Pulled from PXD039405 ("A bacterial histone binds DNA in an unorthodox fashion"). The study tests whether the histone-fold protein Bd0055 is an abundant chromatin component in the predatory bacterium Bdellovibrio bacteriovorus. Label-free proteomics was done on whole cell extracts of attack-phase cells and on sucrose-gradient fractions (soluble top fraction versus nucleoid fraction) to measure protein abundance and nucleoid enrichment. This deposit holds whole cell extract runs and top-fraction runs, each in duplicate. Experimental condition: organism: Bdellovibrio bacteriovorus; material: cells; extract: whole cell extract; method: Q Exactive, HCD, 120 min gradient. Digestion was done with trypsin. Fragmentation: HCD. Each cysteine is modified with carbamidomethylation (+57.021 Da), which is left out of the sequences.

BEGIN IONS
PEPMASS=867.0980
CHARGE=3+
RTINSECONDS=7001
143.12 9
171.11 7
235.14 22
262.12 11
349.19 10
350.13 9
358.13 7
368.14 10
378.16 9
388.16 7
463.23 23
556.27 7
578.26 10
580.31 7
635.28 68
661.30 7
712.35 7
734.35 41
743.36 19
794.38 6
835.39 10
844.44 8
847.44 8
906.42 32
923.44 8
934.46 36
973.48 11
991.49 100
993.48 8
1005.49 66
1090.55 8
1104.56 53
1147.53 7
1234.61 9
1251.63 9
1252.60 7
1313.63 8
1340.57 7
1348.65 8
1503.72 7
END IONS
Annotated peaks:
143.12 → a2
171.11 → b2
262.12 → FN internal
349.19 → y3
350.13 → ADY internal
358.13 → GDNA internal
378.16 → DYV internal
463.23 → y4
578.26 → y5
635.28 → y6
734.35 → y7
743.36 → b7
847.44 → y8
906.42 → b8
934.46 → y9
973.48 → y10-H2O
991.49 → y10
1005.49 → b9
1090.55 → y11
1104.56 → b10
1234.61 → y13
1251.63 → b11
1348.65 → y14
Proposed peptide: AVEEKADYVVFNGSVGSLVGDNAMK
Probability: 99%
Other possibilities: none found
PTMs: none
Error: +3.3 ppm
Protein's organism: Bdellovibrio bacteriovorus